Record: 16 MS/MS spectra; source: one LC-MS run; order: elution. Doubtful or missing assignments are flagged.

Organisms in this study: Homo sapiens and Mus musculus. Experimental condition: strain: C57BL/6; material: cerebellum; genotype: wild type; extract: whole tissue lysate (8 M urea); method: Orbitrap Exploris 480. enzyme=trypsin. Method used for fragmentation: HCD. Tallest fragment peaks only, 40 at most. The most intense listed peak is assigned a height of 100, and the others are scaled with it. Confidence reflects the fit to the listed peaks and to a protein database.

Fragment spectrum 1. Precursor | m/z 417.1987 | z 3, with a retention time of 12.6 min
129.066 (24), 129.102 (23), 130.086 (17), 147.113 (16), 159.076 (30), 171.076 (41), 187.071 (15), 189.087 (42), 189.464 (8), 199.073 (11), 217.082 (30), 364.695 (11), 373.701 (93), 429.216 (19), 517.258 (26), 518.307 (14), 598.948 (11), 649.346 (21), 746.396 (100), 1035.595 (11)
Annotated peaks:
147.11 → y1 +K
518.31 → y5
649.35 → y6 +M
746.40 → y7 +P
373.70 → y7^2+
517.26 → y10^2+ +TGE
217.08 → b2 +TD
129.10 → y1-H2O
130.09 → y1-NH3
364.70 → y7-H2O^2+
429.22 → y8-H2O^2+
199.07 → b2-H2O
189.09 → a2
159.08 → internal TG
187.07 → internal GE
Suggested sequence: TDTGEPMGRGTK, good

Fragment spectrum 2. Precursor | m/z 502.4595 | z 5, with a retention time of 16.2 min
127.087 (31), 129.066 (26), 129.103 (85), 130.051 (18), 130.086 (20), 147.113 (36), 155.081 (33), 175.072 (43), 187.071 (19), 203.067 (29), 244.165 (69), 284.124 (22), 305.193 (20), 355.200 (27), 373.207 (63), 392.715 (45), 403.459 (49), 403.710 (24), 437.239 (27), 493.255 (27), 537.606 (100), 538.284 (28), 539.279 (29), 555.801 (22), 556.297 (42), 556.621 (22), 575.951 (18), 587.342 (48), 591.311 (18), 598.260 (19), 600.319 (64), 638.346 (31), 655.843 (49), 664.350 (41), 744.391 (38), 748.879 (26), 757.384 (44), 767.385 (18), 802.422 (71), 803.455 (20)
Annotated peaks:
147.11 → y1 +K
373.21 → y3 +PE
744.39 → y7
600.32 → y11^2+
664.35 → y12^2+ +Q
757.38 → y14^2+ +GE
537.61 → y15^3+ +P
556.62 → y16^3+ +G
392.72 → b7^2+
129.10 → y1-H2O
130.09 → y1-NH3
355.20 → y3-H2O
555.80 → y10-H2O^2+
556.30 → y10-NH3^2+
591.31 → y11-H2O^2+
655.84 → y12-NH3^2+
748.88 → y14-NH3^2+
539.28 → b5-NH3
638.35 → b6-NH3
767.39 → b7-NH3
127.09 → internal GP-CO
155.08 → internal GP
187.07 → internal EG
284.12 → internal PGE
Suggested sequence: QGKLEVEGGPGEQAQQKGEGKPEK, good

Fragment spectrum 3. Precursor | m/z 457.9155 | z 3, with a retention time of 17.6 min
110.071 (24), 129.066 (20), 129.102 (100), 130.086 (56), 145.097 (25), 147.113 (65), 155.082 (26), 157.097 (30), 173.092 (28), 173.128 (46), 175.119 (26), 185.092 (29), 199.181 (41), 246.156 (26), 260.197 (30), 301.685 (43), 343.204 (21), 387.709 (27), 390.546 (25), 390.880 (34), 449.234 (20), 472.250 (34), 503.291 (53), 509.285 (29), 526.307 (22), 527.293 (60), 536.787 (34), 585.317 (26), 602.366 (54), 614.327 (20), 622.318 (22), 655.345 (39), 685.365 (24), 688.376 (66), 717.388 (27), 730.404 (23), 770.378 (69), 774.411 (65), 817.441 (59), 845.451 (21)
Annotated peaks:
147.11 → y1 +K
503.29 → y4 +ERA
602.37 → y5 +V
301.69 → y5^2+
717.39 → y6 +D
774.41 → y7 +G
387.71 → y7^2+
845.45 → y8 +A
527.29 → b5
655.35 → b7 +AG
770.38 → b8 +D
129.10 → y1-H2O
130.09 → y1-NH3
509.29 → b5-H2O
129.07 → internal AG
157.10 → internal PS-CO
185.09 → internal PS
Suggested sequence: SRVPSAGDVERAK, firm
Further peaks fit a co-eluting peptide: RAGLQASAAAPEAR (3+, m/z 456.92): y1 175.12, y2 246.16, y4 472.25, b5 526.31, y6 614.33, y7 685.37

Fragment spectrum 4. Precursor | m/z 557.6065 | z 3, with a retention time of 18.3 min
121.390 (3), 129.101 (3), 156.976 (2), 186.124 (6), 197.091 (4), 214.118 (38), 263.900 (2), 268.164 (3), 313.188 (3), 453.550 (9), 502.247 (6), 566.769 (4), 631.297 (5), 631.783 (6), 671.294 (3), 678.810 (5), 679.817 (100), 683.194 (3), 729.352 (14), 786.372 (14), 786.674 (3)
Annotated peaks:
502.25 → y9^2+
566.77 → y10^2+ +E
631.30 → y11^2+ +E
679.82 → y12^2+ +P
453.55 → y12^3+
729.35 → y13^2+ +V
786.37 → y14^2+ +N
214.12 → b2 +VN
313.19 → b3 +V
197.09 → b2-NH3
186.12 → a2
Suggested sequence: VNVPEESRNGETSPR, good

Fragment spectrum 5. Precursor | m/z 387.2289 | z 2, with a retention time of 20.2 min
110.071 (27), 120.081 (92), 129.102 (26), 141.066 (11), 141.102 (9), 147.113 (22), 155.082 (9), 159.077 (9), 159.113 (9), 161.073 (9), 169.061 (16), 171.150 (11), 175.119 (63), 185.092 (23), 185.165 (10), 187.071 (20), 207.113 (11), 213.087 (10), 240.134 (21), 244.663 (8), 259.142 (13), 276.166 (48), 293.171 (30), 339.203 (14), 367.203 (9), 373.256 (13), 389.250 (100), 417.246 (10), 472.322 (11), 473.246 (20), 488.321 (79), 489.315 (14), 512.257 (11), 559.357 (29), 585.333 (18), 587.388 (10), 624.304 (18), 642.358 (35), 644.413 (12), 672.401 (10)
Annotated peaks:
175.12 → y1 +R
276.17 → y2 +T
389.25 → y3 +I
488.32 → y4 +V
244.66 → y4^2+
587.39 → y5 +V
644.41 → y6 +G
187.07 → b2 +EG
259.14 → y2-NH3
169.06 → b2-H2O
367.20 → b4-H2O
159.08 → a2
Suggested sequence: EGVVITR, firm

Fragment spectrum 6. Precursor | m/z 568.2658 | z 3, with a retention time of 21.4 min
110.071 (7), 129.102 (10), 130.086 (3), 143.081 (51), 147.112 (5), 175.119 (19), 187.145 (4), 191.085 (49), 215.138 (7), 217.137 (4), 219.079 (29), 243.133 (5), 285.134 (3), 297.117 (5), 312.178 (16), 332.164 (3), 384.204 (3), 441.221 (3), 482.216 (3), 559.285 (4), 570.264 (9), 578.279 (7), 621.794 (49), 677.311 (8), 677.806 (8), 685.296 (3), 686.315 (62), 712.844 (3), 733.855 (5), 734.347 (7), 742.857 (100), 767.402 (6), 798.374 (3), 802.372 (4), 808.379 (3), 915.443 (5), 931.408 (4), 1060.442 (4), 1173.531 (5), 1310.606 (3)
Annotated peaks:
175.12 → y1 +R
312.18 → y2 +H
441.22 → y3 +E
570.26 → y4 +E
685.30 → y5 +D
798.37 → y6 +L
578.28 → y9^2+ +SNR
621.79 → y10^2+ +S
686.32 → y11^2+ +E
742.86 → y12^2+ +L
808.38 → y13^2+ +M
219.08 → b2 +SM
332.16 → b3 +L
677.31 → y11-H2O^2+
677.81 → y11-NH3^2+
733.86 → y12-H2O^2+
734.35 → y12-NH3^2+
191.09 → a2
215.14 → internal LE-CO
243.13 → internal LE
110.07 → immonium H
Suggested sequence: SMLESSNRLDEEHR, firm

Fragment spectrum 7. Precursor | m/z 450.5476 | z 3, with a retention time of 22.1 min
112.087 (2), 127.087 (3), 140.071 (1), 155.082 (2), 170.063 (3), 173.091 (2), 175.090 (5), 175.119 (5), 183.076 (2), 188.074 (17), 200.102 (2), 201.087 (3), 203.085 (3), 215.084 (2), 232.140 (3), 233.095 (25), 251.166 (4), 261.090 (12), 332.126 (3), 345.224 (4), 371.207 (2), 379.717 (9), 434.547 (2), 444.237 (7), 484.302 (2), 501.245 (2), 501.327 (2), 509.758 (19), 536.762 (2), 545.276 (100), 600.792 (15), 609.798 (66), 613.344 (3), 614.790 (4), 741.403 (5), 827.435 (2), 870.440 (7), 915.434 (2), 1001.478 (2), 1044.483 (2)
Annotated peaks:
175.12 → y1 +R
232.14 → y2 +G
345.22 → y3 +I
501.33 → y4 +R
251.17 → y4^2+
379.72 → y6^2+ +QE
444.24 → y7^2+ +E
509.76 → y8^2+ +M
545.28 → y9^2+ +A
609.80 → y10^2+ +E
261.09 → b2 +ME
332.13 → b3 +A
484.30 → y4-NH3
613.34 → y5-NH3
741.40 → y6-NH3
371.21 → y6-NH3^2+
870.44 → y7-NH3
1001.48 → y8-NH3
501.25 → y8-NH3^2+
536.76 → y9-NH3^2+
600.79 → y10-H2O^2+
233.10 → a2
173.09 → internal EA-CO
175.09 → internal AM-CO
183.08 → internal EA-H2O
201.09 → internal EA
203.09 → internal AM
112.09 → immonium R-NH3
Suggested sequence: MEAMEQERIGR, firm

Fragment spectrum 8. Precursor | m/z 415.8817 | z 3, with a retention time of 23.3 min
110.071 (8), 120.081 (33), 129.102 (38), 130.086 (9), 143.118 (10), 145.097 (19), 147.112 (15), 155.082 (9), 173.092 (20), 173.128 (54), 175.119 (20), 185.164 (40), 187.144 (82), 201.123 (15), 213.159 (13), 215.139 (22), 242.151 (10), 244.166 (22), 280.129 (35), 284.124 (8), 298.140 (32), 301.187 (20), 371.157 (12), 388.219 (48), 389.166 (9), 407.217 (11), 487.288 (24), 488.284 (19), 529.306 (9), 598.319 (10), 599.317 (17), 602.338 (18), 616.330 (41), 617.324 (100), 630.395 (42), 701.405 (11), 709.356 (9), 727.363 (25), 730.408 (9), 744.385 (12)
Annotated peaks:
147.11 → y1 +K
244.17 → y2 +P
301.19 → y3 +G
388.22 → y4 +S
487.29 → y5 +V
616.33 → y6 +E
744.39 → y7 +Q
173.09 → b2 +AT
389.17 → b4 +ES
129.10 → y1-H2O
130.09 → y1-NH3
598.32 → y6-H2O
727.36 → y7-NH3
155.08 → b2-H2O
284.12 → b3-H2O
371.16 → b4-H2O
145.10 → a2
Suggested sequence: ATESLQEVSGPK, firm

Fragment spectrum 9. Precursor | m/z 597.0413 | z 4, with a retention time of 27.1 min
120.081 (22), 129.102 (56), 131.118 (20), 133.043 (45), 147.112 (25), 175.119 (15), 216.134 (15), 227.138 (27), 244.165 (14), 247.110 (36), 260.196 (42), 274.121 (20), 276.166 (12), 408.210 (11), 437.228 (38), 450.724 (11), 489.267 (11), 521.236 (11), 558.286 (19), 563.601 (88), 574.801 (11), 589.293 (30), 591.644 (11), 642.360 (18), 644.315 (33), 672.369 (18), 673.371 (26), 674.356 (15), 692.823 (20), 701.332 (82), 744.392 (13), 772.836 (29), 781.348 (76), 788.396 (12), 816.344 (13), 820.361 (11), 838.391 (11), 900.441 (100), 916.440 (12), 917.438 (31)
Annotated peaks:
175.12 → y1 +R
820.36 → y6
589.29 → b9^2+
120.08 → immonium F
133.04 → immonium C(cam)
Suggested sequence: LRDNREQQHFLQDC[+57.0215]QELR, tentative

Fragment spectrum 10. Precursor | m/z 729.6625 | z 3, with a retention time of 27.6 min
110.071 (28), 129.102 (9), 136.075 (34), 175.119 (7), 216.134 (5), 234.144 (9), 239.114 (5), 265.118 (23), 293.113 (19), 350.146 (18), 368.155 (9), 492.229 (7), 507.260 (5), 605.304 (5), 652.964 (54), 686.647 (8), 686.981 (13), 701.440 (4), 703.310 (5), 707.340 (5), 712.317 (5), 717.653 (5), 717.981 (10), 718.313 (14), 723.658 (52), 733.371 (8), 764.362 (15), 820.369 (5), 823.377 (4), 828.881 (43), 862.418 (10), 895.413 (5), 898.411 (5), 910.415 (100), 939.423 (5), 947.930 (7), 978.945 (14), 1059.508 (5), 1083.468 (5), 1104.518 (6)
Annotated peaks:
234.14 → y2 +SK
492.23 → y4 +EE
605.30 → y5 +I
733.37 → y6 +Q
862.42 → y7 +E
1104.52 → y9 +NQ
898.41 → y15^2+
947.93 → y16^2+ +V
293.11 → b2 +YE
823.38 → b7
1083.47 → b9 +ME
129.10 → y1-H2O
216.13 → y2-H2O
939.42 → y16-NH3^2+
265.12 → a2
723.66 → parent-H2O^3+
136.08 → immonium Y
Suggested sequence: YEVSKSEMENQEQIEESK, firm

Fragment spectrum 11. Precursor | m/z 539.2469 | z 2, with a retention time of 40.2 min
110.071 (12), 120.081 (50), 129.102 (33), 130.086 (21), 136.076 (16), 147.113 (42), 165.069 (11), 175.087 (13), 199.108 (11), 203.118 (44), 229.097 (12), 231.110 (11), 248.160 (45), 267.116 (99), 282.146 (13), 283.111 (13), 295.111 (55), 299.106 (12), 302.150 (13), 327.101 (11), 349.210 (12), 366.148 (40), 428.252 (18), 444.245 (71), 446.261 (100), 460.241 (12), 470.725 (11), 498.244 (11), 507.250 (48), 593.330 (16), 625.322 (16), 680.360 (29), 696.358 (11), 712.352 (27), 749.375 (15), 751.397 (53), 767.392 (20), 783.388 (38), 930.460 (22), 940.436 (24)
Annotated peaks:
712.35 → y6
783.39 → y7 +A
930.46 → y8 +F
295.11 → b2 +M[+15.9949]F
366.15 → b3 +A
267.12 → a2
507.25 → parent-CH4SO^2+
120.08 → immonium F
Suggested sequence: M[+15.9949]FAEFFGGR, good

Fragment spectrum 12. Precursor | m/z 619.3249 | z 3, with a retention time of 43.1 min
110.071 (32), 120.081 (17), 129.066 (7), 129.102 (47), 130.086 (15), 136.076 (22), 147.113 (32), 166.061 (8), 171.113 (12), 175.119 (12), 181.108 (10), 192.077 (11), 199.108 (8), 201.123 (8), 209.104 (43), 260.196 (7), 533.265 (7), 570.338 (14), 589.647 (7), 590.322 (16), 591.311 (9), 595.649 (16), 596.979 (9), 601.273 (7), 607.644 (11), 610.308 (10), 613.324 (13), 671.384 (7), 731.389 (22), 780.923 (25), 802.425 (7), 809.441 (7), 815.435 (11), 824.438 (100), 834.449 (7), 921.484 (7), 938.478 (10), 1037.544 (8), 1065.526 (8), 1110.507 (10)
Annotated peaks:
175.12 → y1 +R
731.39 → y12^2+
780.92 → y13^2+ +V
824.44 → y14^2+ +S
595.65 → y15^3+ +H
209.10 → b2 +AH
815.44 → y14-H2O^2+
181.11 → a2
613.32 → parent-H2O^3+
171.11 → internal TP-CO
199.11 → internal TP
110.07 → immonium H
120.08 → immonium F
Suggested sequence: AHSVSVVELEETPFRR, good

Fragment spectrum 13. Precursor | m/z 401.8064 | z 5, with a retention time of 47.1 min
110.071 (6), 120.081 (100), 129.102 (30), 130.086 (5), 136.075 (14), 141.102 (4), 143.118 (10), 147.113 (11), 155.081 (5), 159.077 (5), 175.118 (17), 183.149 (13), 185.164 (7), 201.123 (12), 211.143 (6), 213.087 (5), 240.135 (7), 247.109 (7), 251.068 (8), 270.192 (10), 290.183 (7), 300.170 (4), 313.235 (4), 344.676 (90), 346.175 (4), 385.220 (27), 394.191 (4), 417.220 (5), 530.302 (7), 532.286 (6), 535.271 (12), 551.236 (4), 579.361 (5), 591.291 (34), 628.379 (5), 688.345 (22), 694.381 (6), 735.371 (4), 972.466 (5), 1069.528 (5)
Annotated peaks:
147.11 → y1 +K
579.36 → y4 +YLR
290.18 → y4^2+
694.38 → y5 +D
972.47 → y7 +DY
1069.53 → y8 +P
535.27 → y8^2+
270.19 → b2 +RL
385.22 → b3 +D
532.29 → b4 +F
129.10 → y1-H2O
130.09 → y1-NH3
120.08 → immonium F
136.08 → immonium Y
Suggested sequence: RLDFFEKPDYDYLRK, good

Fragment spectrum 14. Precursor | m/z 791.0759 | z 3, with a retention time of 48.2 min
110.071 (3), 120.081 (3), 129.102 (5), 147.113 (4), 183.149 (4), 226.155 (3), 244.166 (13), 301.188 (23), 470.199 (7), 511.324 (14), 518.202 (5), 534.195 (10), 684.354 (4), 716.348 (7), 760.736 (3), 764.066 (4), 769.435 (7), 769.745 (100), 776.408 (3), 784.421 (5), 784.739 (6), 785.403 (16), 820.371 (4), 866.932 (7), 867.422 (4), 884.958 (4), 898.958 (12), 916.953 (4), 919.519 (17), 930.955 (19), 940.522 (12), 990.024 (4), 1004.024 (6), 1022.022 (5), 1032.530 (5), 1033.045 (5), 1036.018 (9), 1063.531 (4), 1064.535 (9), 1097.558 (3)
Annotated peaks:
147.11 → y1 +K
244.17 → y2 +P
301.19 → y3 +G
511.32 → y5 +PI
940.52 → y9
919.52 → y17^2+
534.20 → b4
716.35 → b12^2+
866.93 → b15^2+ +PGF
930.96 → b16^2+ +Q
1036.02 → b18^2+ +PI
1064.54 → b19^2+ +G
129.10 → y1-H2O
226.16 → y2-H2O
470.20 → b4-CH4SO
769.75 → parent-CH4SO^3+
785.40 → parent-NH3^3+
120.08 → immonium F
Suggested sequence: RM[+15.9949]DDQRVTVNSLPGFQPIGPK, good

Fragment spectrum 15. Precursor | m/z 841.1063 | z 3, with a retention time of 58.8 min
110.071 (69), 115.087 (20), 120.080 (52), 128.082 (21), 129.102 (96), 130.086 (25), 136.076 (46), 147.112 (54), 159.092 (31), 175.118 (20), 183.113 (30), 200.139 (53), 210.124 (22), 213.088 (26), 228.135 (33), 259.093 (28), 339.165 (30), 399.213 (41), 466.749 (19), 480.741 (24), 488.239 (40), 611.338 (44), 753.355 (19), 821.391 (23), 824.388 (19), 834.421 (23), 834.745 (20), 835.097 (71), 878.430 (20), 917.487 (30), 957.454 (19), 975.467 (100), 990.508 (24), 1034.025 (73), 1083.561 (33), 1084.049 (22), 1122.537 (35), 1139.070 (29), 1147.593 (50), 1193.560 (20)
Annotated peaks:
147.11 → y1 +K
975.47 → y10
488.24 → y10^2+
1122.54 → y11 +F
990.51 → y19^2+
1034.03 → y20^2+ +S
1083.56 → y21^2+ +V
1147.59 → y22^2+ +Q
228.14 → b2 +QV
129.10 → y1-H2O
130.09 → y1-NH3
957.45 → y10-H2O
1139.07 → y22-NH3^2+
210.12 → b2-H2O
339.17 → b3-NH3
200.14 → a2
835.10 → parent-H2O^3+
120.08 → immonium F
Suggested sequence: QVQVSFSSRIPVAFPSGDANSLSK, good

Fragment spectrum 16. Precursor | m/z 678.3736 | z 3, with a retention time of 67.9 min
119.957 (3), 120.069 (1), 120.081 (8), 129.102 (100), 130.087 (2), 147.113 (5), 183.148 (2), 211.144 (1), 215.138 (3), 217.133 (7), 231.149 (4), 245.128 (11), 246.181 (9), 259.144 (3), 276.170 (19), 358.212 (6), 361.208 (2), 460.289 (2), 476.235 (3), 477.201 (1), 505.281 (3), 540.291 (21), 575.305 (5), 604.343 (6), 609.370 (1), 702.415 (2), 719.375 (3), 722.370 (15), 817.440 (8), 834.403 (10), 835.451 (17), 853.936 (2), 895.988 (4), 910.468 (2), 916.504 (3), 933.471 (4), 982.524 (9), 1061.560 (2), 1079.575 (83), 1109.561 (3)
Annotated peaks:
460.29 → y4
702.42 → y6 +EI
817.44 → y7 +D
916.50 → y8 +V
895.99 → y16^2+
609.37 → b5
835.45 → b15-NH3^2+
215.14 → a2
Suggested sequence: ELPRIPPENAVDEILTAR, good